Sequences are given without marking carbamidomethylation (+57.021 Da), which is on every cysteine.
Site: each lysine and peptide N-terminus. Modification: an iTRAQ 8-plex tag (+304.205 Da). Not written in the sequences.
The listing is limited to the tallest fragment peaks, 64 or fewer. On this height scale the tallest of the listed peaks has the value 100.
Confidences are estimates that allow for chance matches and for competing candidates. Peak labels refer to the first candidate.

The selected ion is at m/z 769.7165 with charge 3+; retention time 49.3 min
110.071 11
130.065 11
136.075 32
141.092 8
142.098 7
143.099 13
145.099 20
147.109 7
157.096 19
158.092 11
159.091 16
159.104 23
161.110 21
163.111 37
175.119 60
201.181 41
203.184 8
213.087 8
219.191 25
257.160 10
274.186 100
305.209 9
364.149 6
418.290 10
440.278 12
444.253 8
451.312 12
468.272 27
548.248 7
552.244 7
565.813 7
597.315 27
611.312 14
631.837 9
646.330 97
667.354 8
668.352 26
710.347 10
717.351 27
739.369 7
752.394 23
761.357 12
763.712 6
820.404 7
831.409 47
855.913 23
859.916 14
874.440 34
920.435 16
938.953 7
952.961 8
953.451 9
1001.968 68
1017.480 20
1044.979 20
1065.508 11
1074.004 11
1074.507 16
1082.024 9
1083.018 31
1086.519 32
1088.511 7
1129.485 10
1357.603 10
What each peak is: 175.119 -> y1; 274.186 -> y2; 646.330 -> y5; 761.357 -> y6; 874.440 -> y7; 1086.519 -> y9; 820.404 -> y13²⁺; 855.913 -> y14²⁺; 920.435 -> y15²⁺; 468.272 -> b1; 597.315 -> b2; 668.352 -> b3; 831.409 -> b4; 1065.508 -> b6; 611.312 -> b7²⁺; 717.351 -> b9²⁺; 859.916 -> b12²⁺; 952.961 -> b13²⁺; 1017.480 -> b14²⁺; 158.092 -> y1-NH3; 257.160 -> y2-NH3; 440.278 -> a1; 763.712 -> parent-H2O³⁺; 213.087 -> internal PD; 364.149 -> internal EAY; 136.075 -> imm(Y); 159.091 -> imm(W)
Peptide: YEAYFSRPDIDGWEVR
Probability: 0.99
PTMs: only the fixed ones | Elemental formula: C99[13C]7H151N26[15N]O31 | Precursor error: +0.1 ppm | Matched intensity: 55% | Cleavages seen: 13 of 15 | Observed mass: 2306.128 Da | Order taken from the database: F5-S6, P8-D9

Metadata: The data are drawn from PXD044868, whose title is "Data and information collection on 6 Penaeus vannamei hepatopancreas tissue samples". Species sampled: Penaeus vannamei. Recorded for this sample: material: hepatopancreas; treatment: white spot syndrome virus infection; time: 12 h post infection. Protease for the digest: trypsin. The spectra were recorded on Q Exactive HF.